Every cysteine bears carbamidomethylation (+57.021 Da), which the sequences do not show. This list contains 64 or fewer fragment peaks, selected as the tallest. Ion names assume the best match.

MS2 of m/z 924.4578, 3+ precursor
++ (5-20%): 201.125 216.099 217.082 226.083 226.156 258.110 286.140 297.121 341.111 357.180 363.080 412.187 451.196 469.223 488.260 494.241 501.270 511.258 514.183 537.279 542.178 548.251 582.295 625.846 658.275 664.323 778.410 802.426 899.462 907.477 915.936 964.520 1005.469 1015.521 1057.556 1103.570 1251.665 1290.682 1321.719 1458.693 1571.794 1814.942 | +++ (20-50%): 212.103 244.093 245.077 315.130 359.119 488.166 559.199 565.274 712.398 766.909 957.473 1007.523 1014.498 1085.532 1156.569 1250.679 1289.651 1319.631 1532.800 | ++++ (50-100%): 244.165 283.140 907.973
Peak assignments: 907.973 y17^2; 244.165 y2; 283.140 internal-PNA; 212.103 internal-PN; 244.093 internal-EN; 1532.800 y14; 1250.679 y11; 315.130 internal-NEA; 559.199 b5; 488.166 b4; 766.909 y14^2; 245.077 b2; 712.398 y6; 359.119 b3; 565.274 internal-PNAPNA; 1814.942 y17; 217.082 a2; 286.140 internal-VAD; 1057.556 y20^2; 802.426 y15^2; 542.178 b5-NH3; 226.156 y2-H2O; 297.121 internal-NEA-H2O; 226.083 internal-EN-H2O; 899.462 y17-NH3^2; 658.275 b6; 964.520 y18^2; 625.846 y11^2; 216.099 internal-EN-CO; 357.180 internal-AVAD; 341.111 b3-H2O; 1321.719 y12
Peptide call: DENEAVADIPNAPNAPNAQKPEEIPK [0.99]
PTMs: none
Formula: C118H187N33O44
Monoisotopic mass: 2770.3410 Da
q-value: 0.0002
Taxon: Caenorhabditis elegans
Neutral mass: 2770.352 Da
Order not shown by the fragments: D1-E2, A7-D8, P10-N11, P13-N14, P16-K20, P21-I24, P25-K26

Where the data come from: Species listed for the study: Caenorhabditis elegans and Homo sapiens. Digestion protease: trypsin. Data were collected with HCD fragmentation on Q Exactive HF.